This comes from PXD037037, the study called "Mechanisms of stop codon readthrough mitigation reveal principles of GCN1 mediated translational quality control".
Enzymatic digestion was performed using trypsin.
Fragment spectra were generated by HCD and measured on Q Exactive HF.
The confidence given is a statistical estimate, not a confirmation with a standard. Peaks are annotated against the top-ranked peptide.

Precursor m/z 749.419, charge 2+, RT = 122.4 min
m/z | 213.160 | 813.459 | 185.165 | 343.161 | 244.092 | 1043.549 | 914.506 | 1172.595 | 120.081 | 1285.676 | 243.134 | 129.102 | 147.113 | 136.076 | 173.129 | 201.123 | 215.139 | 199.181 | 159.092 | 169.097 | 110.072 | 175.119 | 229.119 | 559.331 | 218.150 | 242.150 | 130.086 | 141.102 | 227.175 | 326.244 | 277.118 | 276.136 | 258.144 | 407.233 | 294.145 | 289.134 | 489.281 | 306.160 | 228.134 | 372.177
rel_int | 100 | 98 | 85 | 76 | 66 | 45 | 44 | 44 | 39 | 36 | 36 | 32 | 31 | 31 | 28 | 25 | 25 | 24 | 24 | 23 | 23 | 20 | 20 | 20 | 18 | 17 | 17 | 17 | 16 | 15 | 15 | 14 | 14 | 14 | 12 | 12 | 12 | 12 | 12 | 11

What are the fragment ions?
213.160 → b2
813.459 → y7
185.165 → a2
1043.549 → y9
914.506 → y8
1172.595 → y10
1285.676 → y11
243.134 → int(LE)
215.139 → int(LE-CO)
199.181 → int(LL-CO)
175.119 → y1
227.175 → int(LL)
326.244 → b3
407.233 → y7²⁺
489.281 → y4
228.134 → int(NL)
372.177 → int(LEE)

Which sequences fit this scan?
VLLEETPNLLNSR (almost certain, 99%)

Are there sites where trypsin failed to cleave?
Zero missed sites.

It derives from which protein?
ANK_REP_REGION domain-containing protein (CELE_F26F4.12, Q95QI6, Caenorhabditis elegans), residues 84 to 96.